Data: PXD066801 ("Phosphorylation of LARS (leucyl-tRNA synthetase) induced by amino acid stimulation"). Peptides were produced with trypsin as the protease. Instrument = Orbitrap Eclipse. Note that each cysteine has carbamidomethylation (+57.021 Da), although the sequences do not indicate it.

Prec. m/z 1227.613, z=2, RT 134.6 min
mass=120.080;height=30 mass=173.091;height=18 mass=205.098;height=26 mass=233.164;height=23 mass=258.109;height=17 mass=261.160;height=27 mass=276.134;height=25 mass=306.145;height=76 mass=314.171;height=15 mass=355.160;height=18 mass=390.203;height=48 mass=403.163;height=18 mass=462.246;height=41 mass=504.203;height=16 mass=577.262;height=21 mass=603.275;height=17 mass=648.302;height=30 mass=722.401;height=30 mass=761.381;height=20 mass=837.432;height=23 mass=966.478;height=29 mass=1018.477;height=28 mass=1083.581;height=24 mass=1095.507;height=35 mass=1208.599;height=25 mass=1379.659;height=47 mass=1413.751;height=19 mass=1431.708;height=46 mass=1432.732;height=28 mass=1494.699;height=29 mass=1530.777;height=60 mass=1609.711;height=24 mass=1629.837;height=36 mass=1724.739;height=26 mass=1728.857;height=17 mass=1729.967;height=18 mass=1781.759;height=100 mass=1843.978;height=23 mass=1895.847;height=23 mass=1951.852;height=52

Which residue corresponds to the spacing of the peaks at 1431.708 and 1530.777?
Delta = 99.069; match: valine (V) (residue mass 99.068).

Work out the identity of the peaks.
m/z 205.098: y(1)
m/z 306.145: y(2)
m/z 173.091: b(2)
m/z 577.262: b(5)
m/z 648.302: b(6)
m/z 761.381: b(7)
m/z 1018.477: b(10)
m/z 1431.708: b(14)
m/z 1530.777: b(15)
m/z 1629.837: b(16)
m/z 258.109: int(DAA)
m/z 314.171: int(EAL)
m/z 120.080: imm(F)

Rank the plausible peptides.
TAFQEALDAAGDKLVVVDFSATW
Reliability: 0.99